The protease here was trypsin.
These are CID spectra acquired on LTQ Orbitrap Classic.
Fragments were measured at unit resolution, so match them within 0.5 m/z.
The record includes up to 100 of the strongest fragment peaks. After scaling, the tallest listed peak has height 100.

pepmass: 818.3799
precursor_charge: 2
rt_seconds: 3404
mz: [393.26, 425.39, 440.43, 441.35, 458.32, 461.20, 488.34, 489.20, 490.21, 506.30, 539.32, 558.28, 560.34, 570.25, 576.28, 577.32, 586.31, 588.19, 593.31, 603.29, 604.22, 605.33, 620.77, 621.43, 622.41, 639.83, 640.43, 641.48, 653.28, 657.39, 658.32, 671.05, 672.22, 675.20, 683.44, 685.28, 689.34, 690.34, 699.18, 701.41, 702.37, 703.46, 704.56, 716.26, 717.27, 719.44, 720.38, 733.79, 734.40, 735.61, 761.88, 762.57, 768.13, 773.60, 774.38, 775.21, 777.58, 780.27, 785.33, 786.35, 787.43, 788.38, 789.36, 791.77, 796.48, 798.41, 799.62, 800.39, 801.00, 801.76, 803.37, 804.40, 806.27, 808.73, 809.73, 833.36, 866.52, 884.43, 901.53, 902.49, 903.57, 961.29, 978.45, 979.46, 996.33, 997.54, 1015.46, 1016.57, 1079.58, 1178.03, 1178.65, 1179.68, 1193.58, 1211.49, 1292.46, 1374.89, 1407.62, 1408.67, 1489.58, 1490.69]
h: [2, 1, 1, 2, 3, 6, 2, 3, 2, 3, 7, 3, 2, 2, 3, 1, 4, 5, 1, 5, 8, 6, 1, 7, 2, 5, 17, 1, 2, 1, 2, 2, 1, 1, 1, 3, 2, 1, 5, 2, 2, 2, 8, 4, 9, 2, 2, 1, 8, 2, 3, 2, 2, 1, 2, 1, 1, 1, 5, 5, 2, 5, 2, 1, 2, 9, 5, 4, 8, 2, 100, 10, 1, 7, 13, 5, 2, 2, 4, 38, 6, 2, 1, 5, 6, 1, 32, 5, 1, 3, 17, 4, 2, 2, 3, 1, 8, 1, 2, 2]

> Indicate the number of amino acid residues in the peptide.
Length: 13 residues.

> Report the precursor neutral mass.
The neutral mass is 1634.745 Da, from (m/z − 1.00728) × 2.

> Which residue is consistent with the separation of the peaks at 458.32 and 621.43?
The separation is 163.11, consistent with tyrosine (Y) at residue mass 163.06.

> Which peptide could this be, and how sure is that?
LDDNYLVYTNYDK 0.99

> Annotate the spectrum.
| m/z | ion |
|---|---|
| 458.32 | b4 |
| 539.32 | y4 |
| 603.29 | b5-H2O |
| 604.22 | b5-NH3 |
| 621.43 | b5 |
| 640.43 | y5 |
| 641.48 | y5 isotope |
| 704.56 | y11(2+) |
| 716.26 | b6-H2O |
| 717.27 | b6-NH3 |
| 734.40 | b6 |
| 761.88 | y12(2+) |
| 785.33 | y6-H2O |
| 786.35 | y6-NH3 |
| 787.43 | y6-NH3 isotope |
| 803.37 | y6 |
| 804.40 | y6 isotope |
| 809.73 | precursor-H2O(2+) |
| 833.36 | b7 |
| 902.49 | y7 |
| 903.57 | y7 isotope |
| 979.46 | b8-NH3 |
| 1015.46 | y8 |
| 1016.57 | y8 isotope |
| 1178.65 | y9 |
| 1179.68 | y9 isotope |
| 1211.49 | b10 |
| 1407.62 | y11 |
| 1408.67 | y11 isotope |
| 1489.58 | b12 |
| 1490.69 | b12 isotope |

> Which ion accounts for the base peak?
The ion y6 gives the peak at m/z 803.37; it corresponds to the last 6 residues (YTNYDK), charge 1+.

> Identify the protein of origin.
DUF4136 domain-containing protein (KHY35_10615, A0A943HPG8), residues 26 to 38; it is shared, with other genes numbering 3.